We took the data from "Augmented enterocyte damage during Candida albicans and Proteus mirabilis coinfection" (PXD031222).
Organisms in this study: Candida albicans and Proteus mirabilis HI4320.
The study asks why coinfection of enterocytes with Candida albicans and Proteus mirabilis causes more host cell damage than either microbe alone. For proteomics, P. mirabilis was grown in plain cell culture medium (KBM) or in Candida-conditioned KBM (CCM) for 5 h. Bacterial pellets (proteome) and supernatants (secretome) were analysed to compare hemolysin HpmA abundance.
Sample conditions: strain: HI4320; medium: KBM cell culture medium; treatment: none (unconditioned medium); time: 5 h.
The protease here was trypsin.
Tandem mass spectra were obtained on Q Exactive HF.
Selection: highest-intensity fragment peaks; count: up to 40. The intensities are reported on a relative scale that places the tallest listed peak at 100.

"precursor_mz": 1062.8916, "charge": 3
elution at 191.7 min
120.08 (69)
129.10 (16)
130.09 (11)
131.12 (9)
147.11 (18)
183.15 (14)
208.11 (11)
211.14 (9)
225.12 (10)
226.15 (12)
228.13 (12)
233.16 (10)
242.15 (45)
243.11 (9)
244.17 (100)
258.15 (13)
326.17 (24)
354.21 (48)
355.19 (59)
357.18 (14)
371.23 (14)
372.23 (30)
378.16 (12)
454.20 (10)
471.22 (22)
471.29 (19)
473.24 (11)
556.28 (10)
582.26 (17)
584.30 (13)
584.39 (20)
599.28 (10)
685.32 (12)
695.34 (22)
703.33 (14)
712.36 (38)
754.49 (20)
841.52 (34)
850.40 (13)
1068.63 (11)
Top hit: IQLDNQPIDFTEFISDLENLSGLLVQPK
Certainty: highly likely, 90%
Modifications: none
Chemical formula: C144H228N34O47
Calculated mass: 3185.6496 Da
Precursor mass error: +1.1 ppm
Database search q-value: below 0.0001
Stretches of unproven order: I1-Q2, L3-N5, P7-E18, N19-L20, G22-L24
Labelled peaks:
120.08 (69) (imm(F))
129.10 (16) (y1-H2O)
130.09 (11) (y1-NH3)
131.12 (9) (?)
147.11 (18) (y1)
183.15 (14) (internal PI-CO)
208.11 (11) (?)
211.14 (9) (internal PI)
225.12 (10) (b2-NH3)
226.15 (12) (y2-H2O)
228.13 (12) (internal NL)
233.16 (10) (?)
242.15 (45) (b2)
243.11 (9) (internal NQ)
244.17 (100) (y2)
258.15 (13) (internal LSG)
326.17 (24) (internal PID)
354.21 (48) (y3-H2O)
355.19 (59) (y3-NH3)
357.18 (14) (internal QLD)
371.23 (14) (internal LSGL)
372.23 (30) (y3)
378.16 (12) (internal FTE)
454.20 (10) (?)
471.22 (22) (internal QLDN)
471.29 (19) (y4)
473.24 (11) (internal PIDF)
556.28 (10) (?)
582.26 (17) (?)
584.30 (13) (b5)
584.39 (20) (?)
599.28 (10) (?)
685.32 (12) (?)
695.34 (22) (b6-NH3)
703.33 (14) (internal PIDFTE)
712.36 (38) (b6)
754.49 (20) (y7)
841.52 (34) (y8)
850.40 (13) (?)
1068.63 (11) (y10)